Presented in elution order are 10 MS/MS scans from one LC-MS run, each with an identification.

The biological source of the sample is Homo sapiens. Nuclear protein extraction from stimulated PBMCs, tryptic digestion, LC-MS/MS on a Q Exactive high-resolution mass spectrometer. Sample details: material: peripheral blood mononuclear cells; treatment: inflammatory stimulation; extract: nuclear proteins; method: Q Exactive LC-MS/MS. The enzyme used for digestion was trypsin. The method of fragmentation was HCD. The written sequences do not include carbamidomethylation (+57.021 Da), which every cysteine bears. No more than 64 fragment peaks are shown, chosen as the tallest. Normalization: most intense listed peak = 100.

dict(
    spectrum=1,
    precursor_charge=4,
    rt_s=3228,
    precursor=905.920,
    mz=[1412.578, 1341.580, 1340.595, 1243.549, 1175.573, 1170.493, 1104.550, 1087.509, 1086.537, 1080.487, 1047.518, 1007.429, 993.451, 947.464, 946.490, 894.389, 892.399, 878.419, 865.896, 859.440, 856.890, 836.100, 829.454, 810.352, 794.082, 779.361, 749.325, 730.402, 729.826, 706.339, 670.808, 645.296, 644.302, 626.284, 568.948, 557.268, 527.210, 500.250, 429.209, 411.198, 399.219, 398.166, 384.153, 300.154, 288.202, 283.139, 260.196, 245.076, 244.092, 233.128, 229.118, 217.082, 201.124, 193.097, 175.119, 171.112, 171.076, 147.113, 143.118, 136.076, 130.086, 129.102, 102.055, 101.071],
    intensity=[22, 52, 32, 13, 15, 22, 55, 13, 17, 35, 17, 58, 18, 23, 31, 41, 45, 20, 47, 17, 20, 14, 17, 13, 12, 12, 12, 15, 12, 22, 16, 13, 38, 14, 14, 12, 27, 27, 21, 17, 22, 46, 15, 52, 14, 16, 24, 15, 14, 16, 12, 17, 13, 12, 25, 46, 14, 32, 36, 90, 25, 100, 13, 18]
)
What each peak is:
m/z 147.113: y1
m/z 260.196: y2
m/z 730.402: y6
m/z 859.440: y7
m/z 946.490: y8
m/z 1047.518: y9
m/z 1104.550: y10
m/z 1175.573: y11
m/z 429.209: b5
m/z 500.250: b6
m/z 557.268: b7
m/z 644.302: b8
m/z 865.896: b18^2
m/z 129.102: y1-H2O
m/z 130.086: y1-NH3
m/z 1086.537: y10-H2O
m/z 1087.509: y10-NH3
m/z 993.451: y19-NH3^2
m/z 171.076: b4-NH3^2
m/z 411.198: b5-H2O
m/z 626.284: b8-H2O
m/z 856.890: b18-H2O^2
m/z 283.139: internal PGQ
m/z 398.166: internal PGQD
m/z 527.210: internal PGQDE
m/z 101.071: imm Q
m/z 102.055: imm E
First choice: DGGKAAGSPSSSDQDEKLPGQDESTAGTSEQNDILK at M+1
How sure: very likely, 90%
Molecular formula: C145H235N43O65
Theoretical neutral mass: 3618.6405 Da
Backbone bonds with an ion: 13 of 35
Protein's organism: Homo sapiens

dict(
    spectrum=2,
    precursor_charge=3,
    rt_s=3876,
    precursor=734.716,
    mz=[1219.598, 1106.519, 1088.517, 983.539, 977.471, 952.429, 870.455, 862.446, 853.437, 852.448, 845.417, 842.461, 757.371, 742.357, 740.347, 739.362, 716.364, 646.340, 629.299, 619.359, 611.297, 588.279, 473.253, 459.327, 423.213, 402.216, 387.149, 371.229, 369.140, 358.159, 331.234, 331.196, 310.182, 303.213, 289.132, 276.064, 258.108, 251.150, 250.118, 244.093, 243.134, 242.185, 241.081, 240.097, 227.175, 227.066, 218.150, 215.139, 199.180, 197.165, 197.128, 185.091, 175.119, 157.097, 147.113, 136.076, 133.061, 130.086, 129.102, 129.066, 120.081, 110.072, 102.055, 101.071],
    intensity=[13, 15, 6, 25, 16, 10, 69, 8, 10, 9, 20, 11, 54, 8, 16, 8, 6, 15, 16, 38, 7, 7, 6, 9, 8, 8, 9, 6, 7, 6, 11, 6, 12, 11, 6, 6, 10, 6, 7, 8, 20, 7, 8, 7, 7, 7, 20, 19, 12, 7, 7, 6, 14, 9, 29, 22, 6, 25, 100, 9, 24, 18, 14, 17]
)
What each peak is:
m/z 147.113: y1
m/z 218.150: y2
m/z 331.234: y3
m/z 459.327: y4
m/z 619.359: y5
m/z 310.182: y5^2
m/z 862.446: y7
m/z 977.471: y8
m/z 1106.519: y9
m/z 1219.598: y10
m/z 242.185: b2
m/z 371.229: b3
m/z 757.371: b6
m/z 870.455: b7
m/z 983.539: b8
m/z 129.102: y1-H2O
m/z 130.086: y1-NH3
m/z 845.417: y7-NH3
m/z 423.213: y7-NH3^2
m/z 611.297: b5-H2O
m/z 739.362: b6-H2O
m/z 740.347: b6-NH3
m/z 852.448: b7-H2O
m/z 853.437: b7-NH3
m/z 842.461: a7
m/z 199.180: internal II-CO
m/z 215.139: internal LE-CO
m/z 227.175: internal II
m/z 240.097: internal EQ-H2O
m/z 243.134: internal LE
m/z 244.093: internal DQ
m/z 258.108: internal EQ
m/z 276.064: internal N[Deamidated]C
m/z 289.132: internal CK
m/z 358.159: internal LED
m/z 369.140: internal EEQ-H2O
m/z 387.149: internal EEQ
m/z 402.216: internal CKL
m/z 473.253: internal CKLA
m/z 101.071: imm Q
m/z 102.055: imm E
First choice: KLEEEQIILEDQN[Deamidated]CKLAK
How sure: very likely, 95%
Molecular formula: C94H160N24O34S
Theoretical neutral mass: 2201.1250 Da
Backbone bonds with an ion: 13 of 17
Protein's organism: Homo sapiens

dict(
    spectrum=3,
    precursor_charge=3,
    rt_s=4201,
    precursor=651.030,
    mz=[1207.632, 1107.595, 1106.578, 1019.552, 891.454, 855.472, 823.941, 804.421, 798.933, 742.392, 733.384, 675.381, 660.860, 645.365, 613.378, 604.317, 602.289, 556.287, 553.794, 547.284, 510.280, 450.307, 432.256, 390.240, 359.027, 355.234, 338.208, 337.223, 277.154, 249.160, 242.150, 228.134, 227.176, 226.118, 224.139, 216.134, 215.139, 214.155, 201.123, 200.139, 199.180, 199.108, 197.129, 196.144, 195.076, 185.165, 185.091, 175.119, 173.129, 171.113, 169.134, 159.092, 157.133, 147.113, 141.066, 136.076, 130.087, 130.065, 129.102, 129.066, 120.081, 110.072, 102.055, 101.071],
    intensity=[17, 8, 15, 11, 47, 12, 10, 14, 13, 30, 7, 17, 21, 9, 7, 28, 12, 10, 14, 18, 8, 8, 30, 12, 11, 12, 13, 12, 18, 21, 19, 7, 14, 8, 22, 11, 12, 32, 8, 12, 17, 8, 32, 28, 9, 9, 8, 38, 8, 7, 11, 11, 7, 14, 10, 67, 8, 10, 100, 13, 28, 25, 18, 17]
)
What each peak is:
m/z 175.119: y1
m/z 432.256: y4
m/z 547.284: y5
m/z 675.381: y6
m/z 804.421: y7
m/z 891.454: y8
m/z 1019.552: y9
m/z 510.280: y9^2
m/z 1106.578: y10
m/z 553.794: y10^2
m/z 1207.632: y11
m/z 604.317: y11^2
m/z 660.860: y12^2
m/z 742.392: y13^2
m/z 798.933: y14^2
m/z 855.472: y15^2
m/z 242.150: b2
m/z 355.234: b3
m/z 733.384: y13-H2O^2
m/z 224.139: b2-H2O
m/z 337.223: b3-H2O
m/z 338.208: b3-NH3
m/z 450.307: b4-H2O
m/z 613.378: b5-H2O
m/z 101.071: a1
m/z 214.155: a2
m/z 645.365: precursor-NH3^3
m/z 171.113: internal AV
m/z 197.129: internal LT-H2O
m/z 199.180: internal LL-CO
m/z 215.139: internal LT
m/z 216.134: internal SK
m/z 227.176: internal LL
m/z 249.160: internal LY-CO
m/z 277.154: internal LY
m/z 390.240: internal LLY
m/z 102.055: imm E
m/z 136.076: imm Y
First choice: QLLLYLTSKSEKDAVSR
How sure: very likely, 90%
Molecular formula: C86H147N23O28
Theoretical neutral mass: 1950.0786 Da
Backbone bonds with an ion: 13 of 16
Protein's organism: Homo sapiens

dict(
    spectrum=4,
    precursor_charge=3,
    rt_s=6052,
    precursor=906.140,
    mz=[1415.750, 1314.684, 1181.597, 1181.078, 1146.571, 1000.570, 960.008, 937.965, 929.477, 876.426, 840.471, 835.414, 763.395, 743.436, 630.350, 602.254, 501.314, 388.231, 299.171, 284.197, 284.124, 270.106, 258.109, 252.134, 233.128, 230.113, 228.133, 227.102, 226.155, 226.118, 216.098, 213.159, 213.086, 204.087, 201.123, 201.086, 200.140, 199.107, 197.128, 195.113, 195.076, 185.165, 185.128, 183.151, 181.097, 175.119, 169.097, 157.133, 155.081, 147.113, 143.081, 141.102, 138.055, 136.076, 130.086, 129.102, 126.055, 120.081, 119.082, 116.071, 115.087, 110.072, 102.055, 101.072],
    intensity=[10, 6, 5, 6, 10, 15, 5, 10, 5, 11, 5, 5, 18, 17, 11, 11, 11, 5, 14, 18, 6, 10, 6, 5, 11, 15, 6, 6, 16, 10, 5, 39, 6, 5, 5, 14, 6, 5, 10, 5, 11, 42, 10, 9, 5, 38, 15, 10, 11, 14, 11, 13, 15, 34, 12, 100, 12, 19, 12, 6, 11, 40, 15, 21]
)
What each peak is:
m/z 175.119: y1
m/z 388.231: y3
m/z 501.314: y4
m/z 630.350: y5
m/z 743.436: y6
m/z 1000.570: y8
m/z 1181.078: y20^2
m/z 213.159: b2
m/z 284.197: b3
m/z 185.165: a2
m/z 101.072: imm Q
m/z 102.055: imm E
First choice: VLAAAEENSKMEQSNLEKLELNVR at M+1
How sure: very likely, 90%
Molecular formula: C114H195N33O41S
Theoretical neutral mass: 2714.3909 Da
Backbone bonds with an ion: 9 of 23
Protein's organism: Homo sapiens

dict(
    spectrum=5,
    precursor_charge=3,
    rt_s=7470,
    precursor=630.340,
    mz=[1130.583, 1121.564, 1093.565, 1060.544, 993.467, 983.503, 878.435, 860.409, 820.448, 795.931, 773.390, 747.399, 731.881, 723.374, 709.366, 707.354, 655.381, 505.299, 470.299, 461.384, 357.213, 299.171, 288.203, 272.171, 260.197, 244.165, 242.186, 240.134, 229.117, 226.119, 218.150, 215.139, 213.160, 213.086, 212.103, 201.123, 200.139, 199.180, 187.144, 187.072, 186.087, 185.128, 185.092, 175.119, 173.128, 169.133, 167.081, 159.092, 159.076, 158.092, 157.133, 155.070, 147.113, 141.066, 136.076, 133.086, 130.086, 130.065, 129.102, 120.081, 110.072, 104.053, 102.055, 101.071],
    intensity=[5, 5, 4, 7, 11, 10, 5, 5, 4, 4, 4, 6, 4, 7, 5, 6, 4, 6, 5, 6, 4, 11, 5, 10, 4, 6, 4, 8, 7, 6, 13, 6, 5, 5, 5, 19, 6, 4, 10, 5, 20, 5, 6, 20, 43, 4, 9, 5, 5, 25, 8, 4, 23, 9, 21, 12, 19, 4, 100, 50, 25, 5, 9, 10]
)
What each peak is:
m/z 147.113: y1
m/z 218.150: y2
m/z 505.299: y5
m/z 747.399: y7
m/z 878.435: y8
m/z 993.467: y9
m/z 1121.564: y10
m/z 731.881: y13^2
m/z 795.931: y14^2
m/z 186.087: b2
m/z 299.171: b3
m/z 655.381: b6
m/z 129.102: y1-H2O
m/z 130.086: y1-NH3
m/z 200.139: y2-H2O
m/z 201.123: y2-NH3
m/z 723.374: y13-NH3^2
m/z 158.092: a2
m/z 357.213: internal LKD
m/z 470.299: internal LKDL
m/z 101.071: imm Q
m/z 104.053: imm M
First choice: NALKDLLKDMNQSSLAK
How sure: very likely, 90%
Molecular formula: C80H141N23O27S
Theoretical neutral mass: 1888.0088 Da
Backbone bonds with an ion: 11 of 16
Protein's organism: Homo sapiens

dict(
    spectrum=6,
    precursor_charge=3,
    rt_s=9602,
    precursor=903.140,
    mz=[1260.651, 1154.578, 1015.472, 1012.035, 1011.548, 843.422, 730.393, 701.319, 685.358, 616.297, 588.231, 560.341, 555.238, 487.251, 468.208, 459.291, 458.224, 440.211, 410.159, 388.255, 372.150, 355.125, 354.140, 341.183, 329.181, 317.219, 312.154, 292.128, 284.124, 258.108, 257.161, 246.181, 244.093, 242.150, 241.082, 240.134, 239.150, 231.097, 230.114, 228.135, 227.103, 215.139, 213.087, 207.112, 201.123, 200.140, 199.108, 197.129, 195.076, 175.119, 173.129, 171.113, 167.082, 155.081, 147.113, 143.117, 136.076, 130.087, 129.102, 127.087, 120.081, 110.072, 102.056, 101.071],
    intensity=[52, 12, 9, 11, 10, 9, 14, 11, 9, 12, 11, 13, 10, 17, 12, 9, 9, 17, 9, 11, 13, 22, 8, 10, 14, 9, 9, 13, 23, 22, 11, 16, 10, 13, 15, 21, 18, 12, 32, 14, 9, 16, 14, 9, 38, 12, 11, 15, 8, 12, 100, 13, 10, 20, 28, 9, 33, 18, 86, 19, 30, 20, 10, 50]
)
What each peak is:
m/z 147.113: y1
m/z 246.181: y2
m/z 317.219: y3
m/z 388.255: y4
m/z 459.291: y5
m/z 560.341: y6
m/z 1260.651: y12
m/z 201.123: b2
m/z 329.181: b3
m/z 458.224: b4
m/z 685.358: b6
m/z 129.102: y1-H2O
m/z 130.087: y1-NH3
m/z 312.154: b3-NH3
m/z 440.211: b4-H2O
m/z 555.238: b5-NH3
m/z 173.129: a2
m/z 242.150: internal AAV
m/z 292.128: internal AYG
m/z 354.140: internal QEN-H2O
m/z 372.150: internal QEN
m/z 588.231: internal PTMEE
m/z 701.319: internal PTMEEI
m/z 101.071: imm Q
m/z 102.056: imm E
m/z 136.076: imm Y
First choice: SLQENIAYGLTQKPTMEEITAAAVK at M+1
How sure: very likely, 90%
Molecular formula: C118H196N30O40S
Theoretical neutral mass: 2705.3946 Da
Backbone bonds with an ion: 11 of 24
Protein's organism: Homo sapiens

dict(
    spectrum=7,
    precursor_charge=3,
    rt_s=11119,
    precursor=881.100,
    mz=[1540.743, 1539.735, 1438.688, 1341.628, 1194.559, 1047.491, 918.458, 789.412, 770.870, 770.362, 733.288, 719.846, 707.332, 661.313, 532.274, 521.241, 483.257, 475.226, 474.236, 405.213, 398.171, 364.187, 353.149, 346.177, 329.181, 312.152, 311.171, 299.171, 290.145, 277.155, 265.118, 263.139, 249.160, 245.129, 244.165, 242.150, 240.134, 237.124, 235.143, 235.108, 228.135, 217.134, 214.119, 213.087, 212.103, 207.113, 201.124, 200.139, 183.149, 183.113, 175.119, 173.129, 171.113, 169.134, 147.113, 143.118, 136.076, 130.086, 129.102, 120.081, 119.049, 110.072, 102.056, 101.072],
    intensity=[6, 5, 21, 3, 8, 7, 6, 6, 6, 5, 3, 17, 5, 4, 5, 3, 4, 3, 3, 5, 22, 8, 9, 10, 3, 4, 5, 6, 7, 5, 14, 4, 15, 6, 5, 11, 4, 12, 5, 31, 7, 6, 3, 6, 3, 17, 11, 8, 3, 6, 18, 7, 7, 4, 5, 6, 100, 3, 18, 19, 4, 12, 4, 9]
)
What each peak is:
m/z 175.119: y1
m/z 290.145: y2
m/z 532.274: y4
m/z 661.313: y5
m/z 789.412: y6
m/z 918.458: y7
m/z 1047.491: y8
m/z 1194.559: y9
m/z 1341.628: y10
m/z 1438.688: y11
m/z 719.846: y11^2
m/z 1539.735: y12
m/z 770.362: y12^2
m/z 235.108: b2
m/z 398.171: b3
m/z 207.113: a2
m/z 173.129: internal VT-CO
m/z 183.113: internal VT-H2O
m/z 200.139: internal QV-CO
m/z 201.124: internal VT
m/z 217.134: internal PF-CO
m/z 228.135: internal QV
m/z 235.143: internal YV-CO
m/z 237.124: internal TY-CO
m/z 242.150: internal IQ
m/z 245.129: internal PF
m/z 249.160: internal YI-CO
m/z 263.139: internal YV
m/z 265.118: internal TY
m/z 277.155: internal YI
m/z 311.171: internal QVT-H2O
m/z 329.181: internal QVT
m/z 346.177: internal TPF
m/z 364.187: internal VTY
m/z 405.213: internal YIQ
m/z 521.241: internal PFFE
m/z 101.072: imm Q
m/z 102.056: imm E
m/z 120.081: imm F
m/z 136.076: imm Y
m/z 770.870: y12^2 13C
m/z 1540.743: y12 13C
First choice: YAYIQVTYVTPFFEEKEIEDR at M+1
How sure: very likely, 90%
Molecular formula: C124H178N26O38
Theoretical neutral mass: 2639.2795 Da
Backbone bonds with an ion: 13 of 20
Protein's organism: Homo sapiens

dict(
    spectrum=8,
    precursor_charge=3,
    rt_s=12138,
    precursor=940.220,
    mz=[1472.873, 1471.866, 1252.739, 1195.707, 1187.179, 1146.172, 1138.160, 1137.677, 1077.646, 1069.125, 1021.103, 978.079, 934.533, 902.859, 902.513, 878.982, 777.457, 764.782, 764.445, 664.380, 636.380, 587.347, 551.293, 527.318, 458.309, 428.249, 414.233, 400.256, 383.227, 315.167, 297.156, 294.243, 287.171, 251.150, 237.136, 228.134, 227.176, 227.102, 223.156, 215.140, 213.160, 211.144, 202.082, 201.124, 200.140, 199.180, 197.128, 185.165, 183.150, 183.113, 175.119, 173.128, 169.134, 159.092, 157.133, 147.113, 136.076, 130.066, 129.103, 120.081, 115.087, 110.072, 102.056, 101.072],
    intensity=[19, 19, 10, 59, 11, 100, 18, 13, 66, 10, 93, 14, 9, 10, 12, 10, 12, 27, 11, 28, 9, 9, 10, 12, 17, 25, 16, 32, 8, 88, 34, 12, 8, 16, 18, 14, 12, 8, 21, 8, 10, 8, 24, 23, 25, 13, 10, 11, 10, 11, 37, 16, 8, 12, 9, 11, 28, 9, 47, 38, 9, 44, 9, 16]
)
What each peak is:
m/z 175.119: y1
m/z 458.309: y4
m/z 587.347: y5
m/z 1471.866: y13
m/z 1021.103: y18^2
m/z 1077.646: y19^2
m/z 1146.172: y20^2
m/z 1195.707: y21^2
m/z 201.124: b2
m/z 315.167: b3
m/z 428.249: b4
m/z 527.318: b5
m/z 664.380: b6
m/z 777.457: b7
m/z 1069.125: y19-NH3^2
m/z 1187.179: y21-NH3^2
m/z 183.113: b2-H2O
m/z 297.156: b3-H2O
m/z 173.128: a2
m/z 287.171: a3
m/z 400.256: a4
m/z 636.380: a6
m/z 185.165: internal IV-CO
m/z 197.128: internal TL-H2O
m/z 199.180: internal LL-CO
m/z 200.140: internal NI-CO
m/z 202.082: internal SN
m/z 213.160: internal IV
m/z 215.140: internal TL
m/z 223.156: internal HI-CO
m/z 227.176: internal LL
m/z 228.134: internal NI
m/z 237.136: internal VH
m/z 251.150: internal HI
m/z 414.233: internal SNIV
m/z 101.072: imm Q
m/z 102.056: imm E
m/z 110.072: imm H
m/z 120.081: imm F
m/z 1472.873: y13 13C
First choice: ISNIVHISNLVRPFTLGQLKELLGR at M+1
How sure: very likely, 90%
Molecular formula: C128H217N37O34
Theoretical neutral mass: 2816.6389 Da
Backbone bonds with an ion: 10 of 24
Protein's organism: Homo sapiens

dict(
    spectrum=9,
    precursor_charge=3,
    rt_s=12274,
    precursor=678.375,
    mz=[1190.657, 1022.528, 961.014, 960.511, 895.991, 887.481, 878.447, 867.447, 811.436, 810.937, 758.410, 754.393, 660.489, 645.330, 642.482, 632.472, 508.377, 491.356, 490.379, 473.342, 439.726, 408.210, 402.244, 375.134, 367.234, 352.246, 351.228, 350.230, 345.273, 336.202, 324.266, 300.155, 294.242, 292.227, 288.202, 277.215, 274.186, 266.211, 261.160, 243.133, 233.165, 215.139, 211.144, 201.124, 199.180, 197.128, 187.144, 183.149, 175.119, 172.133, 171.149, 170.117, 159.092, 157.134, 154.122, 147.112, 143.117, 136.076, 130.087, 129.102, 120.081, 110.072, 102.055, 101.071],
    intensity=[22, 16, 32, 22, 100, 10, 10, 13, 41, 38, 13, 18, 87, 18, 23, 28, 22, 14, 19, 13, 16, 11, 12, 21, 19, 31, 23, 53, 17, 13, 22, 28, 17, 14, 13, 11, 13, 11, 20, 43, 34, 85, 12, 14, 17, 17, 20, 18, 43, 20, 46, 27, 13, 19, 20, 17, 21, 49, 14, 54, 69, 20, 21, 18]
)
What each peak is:
m/z 175.119: y1
m/z 288.202: y2
m/z 402.244: y3
m/z 645.330: y5
m/z 758.410: y6
m/z 1022.528: y8
m/z 754.393: y12^2
m/z 810.937: y13^2
m/z 895.991: y15^2
m/z 960.511: y16^2
m/z 243.133: b2
m/z 300.155: b3
m/z 887.481: y15-NH3^2
m/z 215.139: a2
m/z 102.055: imm E
m/z 136.076: imm Y
m/z 811.436: y13^2 13C
m/z 961.014: y16^2 13C
First choice: LEGIITRVETYLNENLR
How sure: near certain, 99%
Molecular formula: C89H149N25O29
Theoretical neutral mass: 2032.0953 Da
Backbone bonds with an ion: 11 of 16
Protein's organism: Homo sapiens

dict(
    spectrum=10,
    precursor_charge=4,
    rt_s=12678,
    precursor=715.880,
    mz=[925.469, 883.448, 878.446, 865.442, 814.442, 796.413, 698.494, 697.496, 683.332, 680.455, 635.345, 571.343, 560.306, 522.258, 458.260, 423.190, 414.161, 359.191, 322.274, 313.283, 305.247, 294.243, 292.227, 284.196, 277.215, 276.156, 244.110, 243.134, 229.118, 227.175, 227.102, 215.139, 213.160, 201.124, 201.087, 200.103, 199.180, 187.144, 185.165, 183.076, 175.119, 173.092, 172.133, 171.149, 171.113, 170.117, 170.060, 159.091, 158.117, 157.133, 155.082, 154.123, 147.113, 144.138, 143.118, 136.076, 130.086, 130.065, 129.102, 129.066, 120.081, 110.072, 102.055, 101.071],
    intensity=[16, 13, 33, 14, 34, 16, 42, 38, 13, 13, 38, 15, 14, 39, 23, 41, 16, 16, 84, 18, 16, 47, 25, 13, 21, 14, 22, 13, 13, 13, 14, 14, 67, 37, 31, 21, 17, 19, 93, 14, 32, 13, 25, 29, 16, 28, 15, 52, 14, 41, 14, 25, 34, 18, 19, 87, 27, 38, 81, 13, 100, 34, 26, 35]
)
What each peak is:
m/z 147.113: y1
m/z 276.156: y2
m/z 423.190: y3
m/z 522.258: y4
m/z 635.345: y5
m/z 878.446: y7
m/z 883.448: y23^3
m/z 213.160: b2
m/z 284.196: b3
m/z 560.306: b5
m/z 129.102: y1-H2O
m/z 130.086: y1-NH3
m/z 359.191: y3-CH4SO
m/z 458.260: y4-CH4SO
m/z 571.343: y5-CH4SO
m/z 814.442: y7-CH4SO
m/z 865.442: y15-NH3^2
m/z 185.165: a2
m/z 683.332: internal PEKEAQ
m/z 101.071: imm Q
m/z 102.055: imm E
m/z 120.081: imm F
m/z 159.091: imm W
First choice: LVAEFPEKEAQLSLVEAQGWLVM[Oxidation]EK
How sure: very likely, 90%
Molecular formula: C130H206N30O40S
Theoretical neutral mass: 2859.4728 Da
Backbone bonds with an ion: 9 of 24
Protein's organism: Homo sapiens